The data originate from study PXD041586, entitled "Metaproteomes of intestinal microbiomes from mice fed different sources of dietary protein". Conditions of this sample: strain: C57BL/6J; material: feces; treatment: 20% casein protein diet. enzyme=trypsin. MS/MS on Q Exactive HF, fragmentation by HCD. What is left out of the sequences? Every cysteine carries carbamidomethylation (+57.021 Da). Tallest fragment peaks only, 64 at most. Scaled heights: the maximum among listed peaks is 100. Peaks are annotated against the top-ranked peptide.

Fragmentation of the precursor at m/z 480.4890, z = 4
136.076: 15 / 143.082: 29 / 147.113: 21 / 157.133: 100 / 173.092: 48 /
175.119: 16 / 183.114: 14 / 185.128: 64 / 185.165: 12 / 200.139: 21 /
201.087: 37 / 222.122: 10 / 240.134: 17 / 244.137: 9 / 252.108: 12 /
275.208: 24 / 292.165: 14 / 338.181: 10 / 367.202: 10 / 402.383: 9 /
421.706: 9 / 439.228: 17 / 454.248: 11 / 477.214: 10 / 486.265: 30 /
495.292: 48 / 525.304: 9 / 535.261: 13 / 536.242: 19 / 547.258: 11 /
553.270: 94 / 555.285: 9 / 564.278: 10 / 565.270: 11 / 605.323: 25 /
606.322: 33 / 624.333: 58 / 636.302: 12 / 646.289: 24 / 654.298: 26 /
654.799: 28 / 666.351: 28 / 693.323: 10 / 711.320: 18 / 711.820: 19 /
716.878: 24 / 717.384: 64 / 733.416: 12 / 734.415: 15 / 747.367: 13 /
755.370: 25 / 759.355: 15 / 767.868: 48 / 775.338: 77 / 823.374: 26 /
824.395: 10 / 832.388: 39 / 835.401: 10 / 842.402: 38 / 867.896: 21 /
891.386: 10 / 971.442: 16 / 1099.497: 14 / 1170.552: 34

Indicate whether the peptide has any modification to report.
No, there is none to report.

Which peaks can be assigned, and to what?
y1	147.113
y2	275.208
y4	495.292
y5	624.333
y6	755.370
y7	842.402
y7^2+	421.706
y8	971.442
y9	1099.497
y10	1170.552
y11^2+	654.298
y12^2+	711.320
y13^2+	767.868
y14^2+	832.388
y15^2+	867.896
b2	185.128
y5-H2O	606.322
y7-H2O	824.395
y8-H2O^2+	477.214
y13-NH3^2+	759.355
y14-H2O^2+	823.374
b4-H2O	367.202
a2	157.133
internal-AA	143.082
internal-AE-CO	173.092
internal-AE	201.087
internal-NH	252.108
internal-YK	292.165
Y immonium	136.076
y11^2+ 13C	654.799
y12^2+ 13C	711.820

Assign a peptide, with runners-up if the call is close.
- LAAELNHAQESMEGYKK (prob. 99%)

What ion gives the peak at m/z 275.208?
Peak m/z 275.208 -> y2: the last 2 residues (KK), charge 1+.

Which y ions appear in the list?
y1, y2, y4, y5, y6, y7, y8, y9, y10, y11, y12, y13, y14 and y15.